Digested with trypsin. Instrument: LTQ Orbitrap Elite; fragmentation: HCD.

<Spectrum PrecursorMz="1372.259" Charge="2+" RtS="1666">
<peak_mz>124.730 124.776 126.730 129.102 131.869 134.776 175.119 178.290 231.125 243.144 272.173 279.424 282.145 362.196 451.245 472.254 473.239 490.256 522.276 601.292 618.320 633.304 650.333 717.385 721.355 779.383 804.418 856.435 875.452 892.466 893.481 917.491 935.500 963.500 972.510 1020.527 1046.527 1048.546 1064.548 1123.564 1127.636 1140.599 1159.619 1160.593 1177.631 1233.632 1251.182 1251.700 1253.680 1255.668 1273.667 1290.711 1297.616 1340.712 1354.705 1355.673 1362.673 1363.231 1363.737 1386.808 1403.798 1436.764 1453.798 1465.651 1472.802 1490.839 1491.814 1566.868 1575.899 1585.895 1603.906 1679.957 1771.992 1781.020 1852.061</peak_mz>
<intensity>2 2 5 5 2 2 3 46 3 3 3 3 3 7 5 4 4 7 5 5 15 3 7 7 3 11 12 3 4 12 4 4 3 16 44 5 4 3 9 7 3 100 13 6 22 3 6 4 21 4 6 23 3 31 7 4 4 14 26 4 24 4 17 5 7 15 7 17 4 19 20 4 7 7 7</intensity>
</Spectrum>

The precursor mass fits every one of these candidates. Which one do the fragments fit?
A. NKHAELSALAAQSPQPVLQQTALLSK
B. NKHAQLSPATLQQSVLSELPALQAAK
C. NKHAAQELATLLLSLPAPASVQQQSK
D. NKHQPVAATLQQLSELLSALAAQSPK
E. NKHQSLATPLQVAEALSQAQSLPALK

Option C.

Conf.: confident
Explained peaks:
129.102,y1-H2O
243.144,b2
362.196,b3-H2O
451.245,b4
472.254,y4-H2O
473.239,y4-NH3
490.256,y4
522.276,b5
601.292,y5-NH3
618.320,y5
633.304,b6-NH3
650.333,b6
717.385,y6
779.383,b7
804.418,y7
875.452,y8
892.466,b8
935.500,a9
963.500,b9
972.510,y9
1046.527,b10-H2O
1064.548,b10
1123.564,y11-NH3
1127.636,b22(2+)
1140.599,y11
1159.619,b11-H2O
1160.593,b11-NH3
1177.631,b11
1251.182,y24(2+)
1253.680,y12
1255.668,b24(2+)
1273.667,b12-NH3
1290.711,b12
1340.712,y13
1363.231,precursor-H2O(2+)
1363.737,precursor-NH3(2+)
1403.798,b13
1436.764,y14-NH3
1453.798,y14
1472.802,b14-H2O
1490.839,b14
1566.868,y15
1585.895,b15-H2O
1603.906,b15
1679.957,y16
1771.992,b17
1781.020,y17
1852.061,y18